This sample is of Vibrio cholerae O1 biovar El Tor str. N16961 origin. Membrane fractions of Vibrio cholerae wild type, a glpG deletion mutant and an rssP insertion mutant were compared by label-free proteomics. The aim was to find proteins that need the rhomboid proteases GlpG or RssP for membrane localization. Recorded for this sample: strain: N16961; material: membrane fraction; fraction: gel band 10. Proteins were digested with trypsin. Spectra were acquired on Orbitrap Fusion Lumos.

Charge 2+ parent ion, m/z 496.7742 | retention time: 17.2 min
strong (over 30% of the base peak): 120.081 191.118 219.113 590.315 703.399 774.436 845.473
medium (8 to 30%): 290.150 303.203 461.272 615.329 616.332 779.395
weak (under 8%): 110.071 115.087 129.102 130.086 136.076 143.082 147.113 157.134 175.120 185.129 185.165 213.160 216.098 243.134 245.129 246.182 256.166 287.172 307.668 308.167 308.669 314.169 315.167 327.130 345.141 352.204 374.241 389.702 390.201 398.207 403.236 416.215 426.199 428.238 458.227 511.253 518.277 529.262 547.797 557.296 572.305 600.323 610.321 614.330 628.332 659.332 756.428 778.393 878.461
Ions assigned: y(1) +K at 147.113 | y(2) +V at 246.182 | y(3) +G at 303.203 | y(4) +A at 374.241 | y(5) +S at 461.272 | y(6) +E at 590.315 | y(7) +L at 703.399 | y(7)++ at 352.204 | y(8) +A at 774.436 | y(9) +A at 845.473 | b(2) +FA at 219.113 | b(3) +A at 290.150 | b(4) +L at 403.236 | y(1)-H2O at 129.102 | y(1)-NH3 at 130.086 | y(6)-H2O at 572.305 | y(8)-H2O at 756.428 | a(2) at 191.118 | int(AA-CO) at 115.087 | int(AA) at 143.082 | int(AL-CO) at 157.134 | int(AL) at 185.129 | int(SAG) at 216.098 | int(LE) at 243.134 | int(AAL) at 256.166 | int(ALE) at 314.169 | int(SAGV) at 315.167 | int(ESAG) at 345.141 | Imm-F at 120.081
Putative IDs:
#1 FAALESAGVK (confidence 99%)
Modifications: none | Elemental formula: C45H73N11O14 | Calculated monoisotopic mass: 991.5338 Da | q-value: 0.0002 | From protein: Succinate--CoA ligase [ADP-forming] subunit alpha (sucD, Q9KQB6) | Residues: 263-272 | Observed mass: 991.534 Da